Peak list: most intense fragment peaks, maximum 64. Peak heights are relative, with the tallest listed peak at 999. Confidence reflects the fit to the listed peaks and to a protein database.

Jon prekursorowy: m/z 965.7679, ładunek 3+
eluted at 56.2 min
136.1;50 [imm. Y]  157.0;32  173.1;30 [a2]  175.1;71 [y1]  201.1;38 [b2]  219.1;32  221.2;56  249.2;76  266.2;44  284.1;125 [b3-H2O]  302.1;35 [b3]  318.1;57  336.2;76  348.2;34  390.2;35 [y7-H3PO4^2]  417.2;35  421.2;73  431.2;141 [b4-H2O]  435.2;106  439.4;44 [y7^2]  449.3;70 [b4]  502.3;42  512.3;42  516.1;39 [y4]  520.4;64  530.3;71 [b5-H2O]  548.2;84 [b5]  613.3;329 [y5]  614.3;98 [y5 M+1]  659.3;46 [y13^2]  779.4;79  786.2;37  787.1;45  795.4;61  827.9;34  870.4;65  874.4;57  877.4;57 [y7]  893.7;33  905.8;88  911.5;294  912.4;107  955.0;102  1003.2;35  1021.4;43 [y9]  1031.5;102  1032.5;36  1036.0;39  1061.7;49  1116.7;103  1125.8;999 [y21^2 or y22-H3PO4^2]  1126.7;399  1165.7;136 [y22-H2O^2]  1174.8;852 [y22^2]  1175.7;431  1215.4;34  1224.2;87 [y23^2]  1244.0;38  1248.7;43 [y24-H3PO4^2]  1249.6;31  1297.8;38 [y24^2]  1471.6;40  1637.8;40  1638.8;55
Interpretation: LSTFVPYQDRGGQEPAGAGSPS[+79.9663]PPEDR
Reliability: very likely
Elemental formula: C121H184N35O46P; Mass error: -1.9 ppm; Order taken from the database: L1-S2, P6-E14, P15-A18, G19-S20, P21-S22, P24-D26

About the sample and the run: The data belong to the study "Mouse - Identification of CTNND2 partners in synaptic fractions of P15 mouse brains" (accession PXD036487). Organism: Mus musculus. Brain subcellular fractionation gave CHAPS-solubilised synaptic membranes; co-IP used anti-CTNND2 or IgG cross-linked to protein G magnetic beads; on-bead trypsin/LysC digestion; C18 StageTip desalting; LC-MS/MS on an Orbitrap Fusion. Sample conditions: strain: Swiss; material: brain synaptic membrane fraction; time: postnatal day 15. Proteolytic enzyme: trypsin. Instrument: Orbitrap Fusion; fragmentation: HCD. The fragment scans are low resolution (about ±0.5 m/z).